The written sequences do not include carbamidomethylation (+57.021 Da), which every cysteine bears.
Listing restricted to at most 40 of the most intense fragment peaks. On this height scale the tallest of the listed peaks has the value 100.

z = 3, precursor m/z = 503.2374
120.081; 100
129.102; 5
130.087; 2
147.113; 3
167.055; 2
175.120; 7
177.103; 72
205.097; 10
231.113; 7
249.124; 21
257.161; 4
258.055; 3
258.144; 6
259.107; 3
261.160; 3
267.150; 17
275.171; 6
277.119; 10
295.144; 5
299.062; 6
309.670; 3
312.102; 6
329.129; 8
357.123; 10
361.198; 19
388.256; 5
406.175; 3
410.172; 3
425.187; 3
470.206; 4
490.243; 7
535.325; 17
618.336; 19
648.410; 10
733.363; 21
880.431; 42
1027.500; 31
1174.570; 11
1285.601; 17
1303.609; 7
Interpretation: GFEFFFDKEWR [99%]
PTMs: none | Formula: C75H94N16O18 | Mass error: -1.9 ppm | From protein: Elongation factor 1-gamma (BJF96_g5925, A0A2J8CL00) | Residues: 169-179 | Taxon: Verticillium dahliae | Neutral mass: 1506.690 Da | Order not fixed by the main ion series: G1-F2
Matched peaks:
120.081 → imm F
177.103 → a2
880.431 → y6
1027.500 → y7
733.363 → y5
249.124 → internal-FE-CO
618.336 → y4
361.198 → y2
267.150 → internal-FF-CO
1285.601 → y9-H2O
1174.570 → y8
205.097 → b2
277.119 → internal-FE
490.243 → y3
1303.609 → y9
175.120 → y1
258.144 → internal-KE
295.144 → internal-FF
259.107 → internal-FE-H2O
309.670 → y4++
410.172 → internal-FFD

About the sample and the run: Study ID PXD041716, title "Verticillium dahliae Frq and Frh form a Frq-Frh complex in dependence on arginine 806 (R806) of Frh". Derived from Verticillium dahliae JR2. The digest was prepared with trypsin. Tandem mass spectra were obtained on Q Exactive HF. Fragment peaks have been charge-reduced to 1+ wherever their charge could be determined.